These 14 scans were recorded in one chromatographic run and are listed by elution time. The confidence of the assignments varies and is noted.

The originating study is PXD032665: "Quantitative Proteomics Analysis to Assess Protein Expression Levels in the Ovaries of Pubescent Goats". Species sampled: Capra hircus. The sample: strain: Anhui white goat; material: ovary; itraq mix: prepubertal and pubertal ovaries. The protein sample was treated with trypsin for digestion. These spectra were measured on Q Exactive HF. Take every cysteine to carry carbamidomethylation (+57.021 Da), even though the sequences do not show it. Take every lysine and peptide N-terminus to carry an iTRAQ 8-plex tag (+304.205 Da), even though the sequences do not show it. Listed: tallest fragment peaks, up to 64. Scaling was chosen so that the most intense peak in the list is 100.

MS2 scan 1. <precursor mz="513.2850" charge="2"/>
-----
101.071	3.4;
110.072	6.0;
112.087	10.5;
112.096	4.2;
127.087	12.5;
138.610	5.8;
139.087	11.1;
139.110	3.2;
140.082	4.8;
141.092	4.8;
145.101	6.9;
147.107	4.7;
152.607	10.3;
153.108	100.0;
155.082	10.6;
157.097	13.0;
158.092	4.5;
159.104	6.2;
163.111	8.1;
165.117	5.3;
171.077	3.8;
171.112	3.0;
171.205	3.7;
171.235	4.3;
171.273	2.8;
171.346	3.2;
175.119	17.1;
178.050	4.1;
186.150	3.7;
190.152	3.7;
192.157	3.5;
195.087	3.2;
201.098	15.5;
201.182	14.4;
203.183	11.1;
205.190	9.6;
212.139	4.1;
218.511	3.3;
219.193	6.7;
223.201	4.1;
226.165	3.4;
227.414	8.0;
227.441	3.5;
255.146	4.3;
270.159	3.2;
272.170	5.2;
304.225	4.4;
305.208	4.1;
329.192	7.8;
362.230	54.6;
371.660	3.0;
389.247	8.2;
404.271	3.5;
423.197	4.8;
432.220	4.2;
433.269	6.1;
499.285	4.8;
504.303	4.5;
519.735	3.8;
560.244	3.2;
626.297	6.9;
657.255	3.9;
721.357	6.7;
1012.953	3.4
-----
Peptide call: none found

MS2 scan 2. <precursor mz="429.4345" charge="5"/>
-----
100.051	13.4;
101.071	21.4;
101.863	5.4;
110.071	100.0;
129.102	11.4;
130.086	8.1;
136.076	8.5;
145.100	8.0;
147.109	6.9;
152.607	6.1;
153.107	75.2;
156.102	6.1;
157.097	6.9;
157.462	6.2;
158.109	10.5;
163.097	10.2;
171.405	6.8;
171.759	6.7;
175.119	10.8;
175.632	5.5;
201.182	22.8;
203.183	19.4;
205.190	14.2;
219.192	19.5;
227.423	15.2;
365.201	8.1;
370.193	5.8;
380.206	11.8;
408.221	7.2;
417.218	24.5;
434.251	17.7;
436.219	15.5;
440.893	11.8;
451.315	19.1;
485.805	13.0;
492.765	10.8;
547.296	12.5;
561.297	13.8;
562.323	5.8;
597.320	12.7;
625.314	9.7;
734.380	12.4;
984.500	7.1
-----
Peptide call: EYHHLHQAVDSAK
Conf.: very likely
Elemental formula: C81[13C]14H147N27[15N]2O27
Error: -3.3 ppm
Bonds covered: 9 of 12
Identified fragments: y1 451.315; b1 434.251; b2 597.320; b3 734.380; b4++ 436.219; b5++ 492.765; b6++ 561.297; b7++ 625.314; b7+++ 417.218; b8+++ 440.893; Q immonium 101.071; H immonium 110.071; Y immonium 136.076

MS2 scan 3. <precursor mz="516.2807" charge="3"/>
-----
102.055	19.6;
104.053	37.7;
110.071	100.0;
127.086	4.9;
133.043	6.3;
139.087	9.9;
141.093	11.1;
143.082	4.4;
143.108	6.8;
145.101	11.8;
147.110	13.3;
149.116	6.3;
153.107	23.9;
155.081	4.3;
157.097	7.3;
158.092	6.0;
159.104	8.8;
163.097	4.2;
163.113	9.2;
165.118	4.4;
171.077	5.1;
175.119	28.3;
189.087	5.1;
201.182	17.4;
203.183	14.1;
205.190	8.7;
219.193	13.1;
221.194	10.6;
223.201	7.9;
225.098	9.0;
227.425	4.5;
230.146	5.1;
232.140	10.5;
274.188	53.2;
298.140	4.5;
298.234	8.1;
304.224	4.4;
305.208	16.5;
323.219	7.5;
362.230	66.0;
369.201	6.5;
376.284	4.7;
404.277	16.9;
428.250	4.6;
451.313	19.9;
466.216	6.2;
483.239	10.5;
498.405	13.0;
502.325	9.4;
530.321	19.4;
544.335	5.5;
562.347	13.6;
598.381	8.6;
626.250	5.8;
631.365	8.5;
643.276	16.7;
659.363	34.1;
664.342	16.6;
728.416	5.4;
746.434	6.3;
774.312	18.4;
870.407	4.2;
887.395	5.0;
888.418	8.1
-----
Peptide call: VTGPSHFQDVR
Conf.: very likely
Elemental formula: C61[13C]7H107N20[15N]O20
Error: -0.2 ppm
Bonds covered: 7 of 10
Identified fragments: y1 175.119; y2 274.188; y5 664.342; y7 888.418; b1 404.277; b3 562.347; b5 746.434; y1-NH3 158.092; y7-H2O 870.407; b3-H2O 544.335; b5-H2O 728.416; a1 376.284; H immonium 110.071

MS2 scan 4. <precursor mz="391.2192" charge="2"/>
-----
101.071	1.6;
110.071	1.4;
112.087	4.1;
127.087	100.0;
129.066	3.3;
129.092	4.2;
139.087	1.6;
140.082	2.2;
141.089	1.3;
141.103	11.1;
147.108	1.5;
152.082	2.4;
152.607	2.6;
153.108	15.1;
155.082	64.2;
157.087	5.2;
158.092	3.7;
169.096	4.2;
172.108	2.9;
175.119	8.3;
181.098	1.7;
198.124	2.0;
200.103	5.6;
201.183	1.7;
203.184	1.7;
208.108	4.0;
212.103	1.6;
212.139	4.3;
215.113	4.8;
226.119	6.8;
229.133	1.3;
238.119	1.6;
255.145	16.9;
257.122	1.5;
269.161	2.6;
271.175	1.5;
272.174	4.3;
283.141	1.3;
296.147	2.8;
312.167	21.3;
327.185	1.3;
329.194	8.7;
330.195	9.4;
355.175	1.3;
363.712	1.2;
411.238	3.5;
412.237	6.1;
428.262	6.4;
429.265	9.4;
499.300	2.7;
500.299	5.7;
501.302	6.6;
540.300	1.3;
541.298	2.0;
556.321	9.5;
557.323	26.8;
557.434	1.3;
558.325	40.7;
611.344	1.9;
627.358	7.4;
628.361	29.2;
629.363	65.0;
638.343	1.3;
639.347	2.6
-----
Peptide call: unknown

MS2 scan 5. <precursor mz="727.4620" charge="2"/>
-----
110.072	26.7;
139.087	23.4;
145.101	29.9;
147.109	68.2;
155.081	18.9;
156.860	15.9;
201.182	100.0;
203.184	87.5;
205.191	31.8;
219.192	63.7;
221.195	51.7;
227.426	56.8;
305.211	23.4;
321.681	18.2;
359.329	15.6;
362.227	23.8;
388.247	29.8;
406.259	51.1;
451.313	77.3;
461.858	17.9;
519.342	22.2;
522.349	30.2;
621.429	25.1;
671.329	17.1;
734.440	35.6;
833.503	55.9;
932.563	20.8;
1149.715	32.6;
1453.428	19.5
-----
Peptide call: TISQVVAK
Conf.: very likely
Elemental formula: C51[13C]14H116N16[15N]2O18
Error: -2.1 ppm
Bonds covered: 6 of 7
Identified fragments: y1 451.313; y2 522.349; y3 621.429; b1 406.259; b2 519.342; b4 734.440; b5 833.503; b6 932.563; intact tag 305.211

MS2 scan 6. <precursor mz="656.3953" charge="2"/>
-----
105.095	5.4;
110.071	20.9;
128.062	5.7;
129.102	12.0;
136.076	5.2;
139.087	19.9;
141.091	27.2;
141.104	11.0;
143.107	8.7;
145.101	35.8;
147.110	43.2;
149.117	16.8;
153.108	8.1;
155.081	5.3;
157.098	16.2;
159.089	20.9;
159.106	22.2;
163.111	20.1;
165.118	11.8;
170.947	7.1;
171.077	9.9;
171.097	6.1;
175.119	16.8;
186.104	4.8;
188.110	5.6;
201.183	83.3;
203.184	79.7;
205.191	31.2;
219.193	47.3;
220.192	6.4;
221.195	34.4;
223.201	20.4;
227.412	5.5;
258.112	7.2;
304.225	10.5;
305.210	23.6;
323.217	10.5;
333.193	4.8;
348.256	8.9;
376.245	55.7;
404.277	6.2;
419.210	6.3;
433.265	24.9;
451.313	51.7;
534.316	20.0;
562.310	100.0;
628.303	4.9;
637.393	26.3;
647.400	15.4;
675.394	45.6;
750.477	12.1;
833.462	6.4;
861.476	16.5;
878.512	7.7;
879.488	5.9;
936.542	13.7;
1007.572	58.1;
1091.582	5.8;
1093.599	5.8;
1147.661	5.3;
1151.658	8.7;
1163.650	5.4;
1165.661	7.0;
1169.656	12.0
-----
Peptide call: unknown

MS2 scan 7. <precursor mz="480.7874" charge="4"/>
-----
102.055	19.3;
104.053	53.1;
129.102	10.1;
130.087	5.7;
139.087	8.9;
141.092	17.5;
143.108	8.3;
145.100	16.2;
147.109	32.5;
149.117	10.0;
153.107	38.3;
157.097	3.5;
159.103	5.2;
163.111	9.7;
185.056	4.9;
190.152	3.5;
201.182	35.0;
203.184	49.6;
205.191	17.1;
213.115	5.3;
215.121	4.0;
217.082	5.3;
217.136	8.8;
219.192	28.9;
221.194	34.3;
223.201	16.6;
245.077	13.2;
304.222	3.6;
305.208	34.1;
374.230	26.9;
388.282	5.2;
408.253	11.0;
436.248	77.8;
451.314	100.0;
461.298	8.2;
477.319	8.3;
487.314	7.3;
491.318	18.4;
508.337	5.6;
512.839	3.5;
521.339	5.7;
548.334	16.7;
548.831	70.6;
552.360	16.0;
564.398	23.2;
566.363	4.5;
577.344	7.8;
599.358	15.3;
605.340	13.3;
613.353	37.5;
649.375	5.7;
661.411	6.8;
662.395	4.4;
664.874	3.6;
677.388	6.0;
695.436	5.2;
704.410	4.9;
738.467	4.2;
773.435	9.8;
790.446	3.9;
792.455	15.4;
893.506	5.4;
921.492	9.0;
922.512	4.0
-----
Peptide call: MIKDEMIK
Conf.: very likely
Elemental formula: C64[13C]21H150N19[15N]3O22S2
Error: -7.6 ppm
Bonds covered: 6 of 7
Identified fragments: y1 451.314; y2 564.398; y3 695.436; b1 436.248; b3++ 491.318; b4++ 548.831; b5++ 613.353; y5-H2O 921.492; a1 408.253; a2 521.339; internal IKD 661.411; E immonium 102.055; M immonium 104.053; intact tag 305.208

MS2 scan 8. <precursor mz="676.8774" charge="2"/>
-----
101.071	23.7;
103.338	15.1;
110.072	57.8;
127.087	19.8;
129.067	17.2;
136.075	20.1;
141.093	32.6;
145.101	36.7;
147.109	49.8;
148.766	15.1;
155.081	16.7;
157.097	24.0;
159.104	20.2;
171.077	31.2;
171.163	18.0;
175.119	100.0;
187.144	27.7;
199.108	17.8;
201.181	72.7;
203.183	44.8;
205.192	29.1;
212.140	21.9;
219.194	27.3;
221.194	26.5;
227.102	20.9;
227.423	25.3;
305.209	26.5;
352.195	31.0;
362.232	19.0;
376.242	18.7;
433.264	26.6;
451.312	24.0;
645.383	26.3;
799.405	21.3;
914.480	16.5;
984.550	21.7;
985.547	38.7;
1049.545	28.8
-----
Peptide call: unassigned

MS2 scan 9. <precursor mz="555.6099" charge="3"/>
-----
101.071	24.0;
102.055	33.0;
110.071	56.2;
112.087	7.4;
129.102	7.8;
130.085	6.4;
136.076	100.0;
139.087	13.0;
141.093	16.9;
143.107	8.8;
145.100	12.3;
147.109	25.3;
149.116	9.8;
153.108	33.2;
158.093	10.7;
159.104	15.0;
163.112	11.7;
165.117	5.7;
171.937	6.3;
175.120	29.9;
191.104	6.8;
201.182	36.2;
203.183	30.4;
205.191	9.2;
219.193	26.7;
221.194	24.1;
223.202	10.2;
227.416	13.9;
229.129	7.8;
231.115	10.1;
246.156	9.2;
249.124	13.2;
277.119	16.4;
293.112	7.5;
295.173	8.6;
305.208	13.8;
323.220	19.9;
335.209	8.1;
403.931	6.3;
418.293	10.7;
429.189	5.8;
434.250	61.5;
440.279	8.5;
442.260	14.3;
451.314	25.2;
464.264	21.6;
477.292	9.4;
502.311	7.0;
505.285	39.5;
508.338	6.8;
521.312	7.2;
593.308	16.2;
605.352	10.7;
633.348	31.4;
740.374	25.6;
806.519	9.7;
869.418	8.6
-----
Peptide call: EAQYEFEFAAR
Conf.: near certain
Elemental formula: C69[13C]7H109N18[15N]O23
Error: -4.2 ppm
Bonds covered: 9 of 10
Identified fragments: y1 175.120; y2 246.156; y4 464.264; y5 593.308; y6 740.374; y7 869.418; b1 434.250; b2 505.285; b3 633.348; y1-NH3 158.093; y2-NH3 229.129; a2 477.292; a3 605.352; Q immonium 101.071; E immonium 102.055; R-NH3 immonium 112.087; Y immonium 136.076

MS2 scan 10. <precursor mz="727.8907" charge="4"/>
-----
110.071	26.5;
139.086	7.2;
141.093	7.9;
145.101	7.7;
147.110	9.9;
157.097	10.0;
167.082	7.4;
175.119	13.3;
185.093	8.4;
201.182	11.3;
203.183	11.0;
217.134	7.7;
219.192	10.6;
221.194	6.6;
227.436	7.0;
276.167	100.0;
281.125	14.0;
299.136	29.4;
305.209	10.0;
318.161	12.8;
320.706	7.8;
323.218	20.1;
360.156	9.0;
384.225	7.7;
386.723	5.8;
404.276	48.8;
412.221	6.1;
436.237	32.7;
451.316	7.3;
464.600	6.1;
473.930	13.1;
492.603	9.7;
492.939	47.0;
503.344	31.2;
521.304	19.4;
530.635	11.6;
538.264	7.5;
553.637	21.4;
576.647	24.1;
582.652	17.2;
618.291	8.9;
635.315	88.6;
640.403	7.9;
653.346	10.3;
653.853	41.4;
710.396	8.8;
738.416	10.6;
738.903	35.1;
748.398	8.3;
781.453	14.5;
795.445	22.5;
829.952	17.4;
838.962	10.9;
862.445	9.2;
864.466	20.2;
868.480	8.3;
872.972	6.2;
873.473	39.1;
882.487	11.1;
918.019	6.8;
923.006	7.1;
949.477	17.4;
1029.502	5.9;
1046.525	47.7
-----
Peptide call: none found

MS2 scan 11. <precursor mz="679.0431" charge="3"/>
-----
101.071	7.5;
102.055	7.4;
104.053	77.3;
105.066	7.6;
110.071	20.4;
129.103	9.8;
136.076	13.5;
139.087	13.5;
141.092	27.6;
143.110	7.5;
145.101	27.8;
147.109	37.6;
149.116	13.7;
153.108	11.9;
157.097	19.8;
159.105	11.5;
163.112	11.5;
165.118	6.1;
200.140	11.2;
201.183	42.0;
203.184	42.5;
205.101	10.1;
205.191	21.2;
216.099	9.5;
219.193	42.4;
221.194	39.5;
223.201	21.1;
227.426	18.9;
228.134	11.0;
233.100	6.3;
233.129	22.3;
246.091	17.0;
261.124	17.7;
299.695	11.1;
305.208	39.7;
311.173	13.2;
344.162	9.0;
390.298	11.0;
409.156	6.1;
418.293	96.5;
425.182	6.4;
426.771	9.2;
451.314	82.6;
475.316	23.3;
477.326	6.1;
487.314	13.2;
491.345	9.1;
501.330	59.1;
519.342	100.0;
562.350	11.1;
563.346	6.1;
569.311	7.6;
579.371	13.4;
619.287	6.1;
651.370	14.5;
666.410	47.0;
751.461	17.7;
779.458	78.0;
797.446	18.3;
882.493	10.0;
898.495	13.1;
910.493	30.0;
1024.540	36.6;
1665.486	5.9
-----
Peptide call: LTPYMNLTMSQK
Conf.: near certain
Elemental formula: C76[13C]14H151N21[15N]2O25S2
Error: -1.4 ppm
Bonds covered: 10 of 11
Identified fragments: y1 451.314; y2 579.371; y3 666.410; y4 797.446; y5 898.495; b1 418.293; b2 519.342; b4 779.458; b5 910.493; b6 1024.540; y2-NH3 562.350; b2-H2O 501.330; a1 390.298; a2 491.345; a4 751.461; internal NL-CO 200.140; internal SQ 216.099; internal NL 228.134; internal PY-CO 233.129; internal MN 246.091; internal PY 261.124; internal PYMNL 619.287; Q immonium 101.071; M immonium 104.053; Y immonium 136.076

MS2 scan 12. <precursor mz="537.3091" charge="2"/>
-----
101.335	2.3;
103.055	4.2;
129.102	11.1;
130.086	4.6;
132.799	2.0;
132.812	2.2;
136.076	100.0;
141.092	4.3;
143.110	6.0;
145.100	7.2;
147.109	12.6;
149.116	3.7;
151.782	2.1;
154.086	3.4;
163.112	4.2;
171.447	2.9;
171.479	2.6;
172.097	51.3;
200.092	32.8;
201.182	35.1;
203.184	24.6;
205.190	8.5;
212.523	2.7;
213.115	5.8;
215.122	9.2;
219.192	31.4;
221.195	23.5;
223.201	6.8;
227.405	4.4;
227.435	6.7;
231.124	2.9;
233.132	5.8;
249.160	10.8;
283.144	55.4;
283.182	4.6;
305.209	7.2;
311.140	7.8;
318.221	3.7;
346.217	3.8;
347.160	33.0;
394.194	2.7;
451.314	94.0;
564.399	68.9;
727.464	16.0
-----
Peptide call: no reliable match

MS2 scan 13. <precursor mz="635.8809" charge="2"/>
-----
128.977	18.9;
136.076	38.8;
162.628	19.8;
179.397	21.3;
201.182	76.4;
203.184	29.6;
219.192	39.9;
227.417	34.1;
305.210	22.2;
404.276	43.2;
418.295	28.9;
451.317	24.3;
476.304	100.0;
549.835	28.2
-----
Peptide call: none found

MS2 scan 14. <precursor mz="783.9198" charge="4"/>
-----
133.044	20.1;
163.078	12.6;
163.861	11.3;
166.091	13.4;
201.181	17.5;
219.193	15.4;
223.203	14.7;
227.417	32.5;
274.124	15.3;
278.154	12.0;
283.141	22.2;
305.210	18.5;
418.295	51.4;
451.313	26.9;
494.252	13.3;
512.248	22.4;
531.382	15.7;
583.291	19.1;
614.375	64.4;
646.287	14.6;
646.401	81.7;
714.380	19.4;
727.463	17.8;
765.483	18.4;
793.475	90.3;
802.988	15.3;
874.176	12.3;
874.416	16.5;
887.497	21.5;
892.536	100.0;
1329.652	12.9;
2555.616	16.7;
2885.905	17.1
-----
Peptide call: ILDFVPPTFSALCPANPTCIYK
Conf.: very likely
Elemental formula: C131[13C]14H226N32[15N]2O38S2
Error: -4.7 ppm
Bonds covered: 9 of 21
Identified fragments: y1 451.313; y2 614.375; y3 727.463; y4 887.497; b1 418.295; b2 531.382; b3 646.401; b4 793.475; b5 892.536; internal PAN 283.141; C(cam) immonium 133.044; intact tag 305.210